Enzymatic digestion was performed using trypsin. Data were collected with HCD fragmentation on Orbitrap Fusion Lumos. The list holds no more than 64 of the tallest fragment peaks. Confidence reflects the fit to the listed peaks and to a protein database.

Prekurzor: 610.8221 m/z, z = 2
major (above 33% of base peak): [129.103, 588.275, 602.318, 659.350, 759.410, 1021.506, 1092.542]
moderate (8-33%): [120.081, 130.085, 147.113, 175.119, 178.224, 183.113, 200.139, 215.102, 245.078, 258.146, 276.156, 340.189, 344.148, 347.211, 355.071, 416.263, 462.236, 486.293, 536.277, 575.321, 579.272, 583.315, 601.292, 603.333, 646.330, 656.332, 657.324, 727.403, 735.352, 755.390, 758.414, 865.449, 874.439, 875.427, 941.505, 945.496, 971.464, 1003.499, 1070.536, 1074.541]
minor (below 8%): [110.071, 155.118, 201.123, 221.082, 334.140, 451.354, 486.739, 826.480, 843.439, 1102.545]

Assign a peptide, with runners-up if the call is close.
1. KAFDIC(+57.02)PLEK [99%]

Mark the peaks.
147.113 = y1+, 276.156 = y2+, 486.293 = y4+, 646.330 = y5+, 759.410 = y6+, 874.439 = y7+, 1021.506 = y8+, 1092.542 = y9+, 200.139 = b2+, 347.211 = b3+, 462.236 = b4+, 575.321 = b5+, 735.352 = b6+, 945.496 = b8+, 1074.541 = b9+, 129.103 = y1-H2O+, 130.085 = y1-NH3+, 258.146 = y2-H2O+, 1003.499 = y8-H2O+, 183.113 = b2-NH3+, 602.318 = prec-NH3++, 334.140 = internal AFD, 340.189 = internal PLE, 120.081 = immonium F